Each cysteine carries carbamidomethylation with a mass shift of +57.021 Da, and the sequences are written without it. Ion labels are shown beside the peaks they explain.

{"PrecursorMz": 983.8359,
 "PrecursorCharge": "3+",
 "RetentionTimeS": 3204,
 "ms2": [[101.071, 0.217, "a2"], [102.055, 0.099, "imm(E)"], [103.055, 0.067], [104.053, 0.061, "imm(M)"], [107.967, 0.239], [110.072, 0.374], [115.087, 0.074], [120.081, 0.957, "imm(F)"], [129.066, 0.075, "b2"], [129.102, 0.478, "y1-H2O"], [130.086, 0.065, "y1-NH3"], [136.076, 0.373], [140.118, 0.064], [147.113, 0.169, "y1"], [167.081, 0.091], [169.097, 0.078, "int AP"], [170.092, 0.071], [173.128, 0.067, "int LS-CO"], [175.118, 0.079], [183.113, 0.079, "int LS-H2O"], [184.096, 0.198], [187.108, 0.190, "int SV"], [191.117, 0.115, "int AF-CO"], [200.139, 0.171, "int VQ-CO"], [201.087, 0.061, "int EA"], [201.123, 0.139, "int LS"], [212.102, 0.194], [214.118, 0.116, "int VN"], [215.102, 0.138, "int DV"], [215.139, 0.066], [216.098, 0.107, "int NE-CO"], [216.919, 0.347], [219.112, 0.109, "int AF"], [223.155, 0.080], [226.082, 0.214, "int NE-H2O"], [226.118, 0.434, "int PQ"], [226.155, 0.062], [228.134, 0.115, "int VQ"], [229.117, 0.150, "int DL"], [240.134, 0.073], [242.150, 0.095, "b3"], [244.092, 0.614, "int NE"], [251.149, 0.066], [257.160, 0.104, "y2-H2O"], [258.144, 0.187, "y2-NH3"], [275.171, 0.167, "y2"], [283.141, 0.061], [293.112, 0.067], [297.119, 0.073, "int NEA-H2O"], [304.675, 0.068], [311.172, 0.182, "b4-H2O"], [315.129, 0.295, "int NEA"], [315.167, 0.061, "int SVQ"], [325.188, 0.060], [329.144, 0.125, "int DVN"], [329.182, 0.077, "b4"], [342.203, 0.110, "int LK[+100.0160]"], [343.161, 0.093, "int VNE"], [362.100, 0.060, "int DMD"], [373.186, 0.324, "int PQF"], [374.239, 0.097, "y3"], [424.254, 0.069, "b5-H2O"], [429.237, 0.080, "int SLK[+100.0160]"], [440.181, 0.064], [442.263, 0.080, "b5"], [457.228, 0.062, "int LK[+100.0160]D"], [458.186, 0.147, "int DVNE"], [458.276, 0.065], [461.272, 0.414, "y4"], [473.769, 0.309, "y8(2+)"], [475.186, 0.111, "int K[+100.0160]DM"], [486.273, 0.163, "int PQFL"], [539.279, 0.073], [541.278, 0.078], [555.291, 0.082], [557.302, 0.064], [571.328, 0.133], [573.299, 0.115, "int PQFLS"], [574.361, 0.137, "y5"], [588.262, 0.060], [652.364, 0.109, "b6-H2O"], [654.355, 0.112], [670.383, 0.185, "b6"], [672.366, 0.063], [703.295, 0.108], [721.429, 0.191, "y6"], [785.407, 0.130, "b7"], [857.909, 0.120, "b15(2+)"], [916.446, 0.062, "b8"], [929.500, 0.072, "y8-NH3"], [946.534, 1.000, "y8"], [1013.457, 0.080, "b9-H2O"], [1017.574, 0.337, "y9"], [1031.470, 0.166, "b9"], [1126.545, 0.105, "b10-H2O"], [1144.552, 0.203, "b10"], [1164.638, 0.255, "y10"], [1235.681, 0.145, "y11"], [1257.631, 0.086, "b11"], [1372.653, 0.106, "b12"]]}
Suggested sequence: AGLSLK[+100.0160]DMDLIDVNEAFAPQFLSVQK, confident, 99%
Modifications: succinylation on K6
Chemical formula: C132H209N31O43S
Intensity explained: 77%
Bonds covered: 21 of 25
Source protein: 3-ketoacyl-CoA thiolase, mitochondrial (Acaa2, Q8BWT1)
Observed mass: 2948.486 Da
Order not fixed by the main ion series: A1-G2, V13-E15, P19-Q20

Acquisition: Sample source (organism): Mus musculus. Conditions of this sample: strain: C57BL/6; material: brain tissue; treatment: sham (saline injection); time: 3 days after surgery; extract: succinyllysine-enriched peptides. Proteolytic enzyme: trypsin. Run on Q Exactive HF, fragmented with HCD.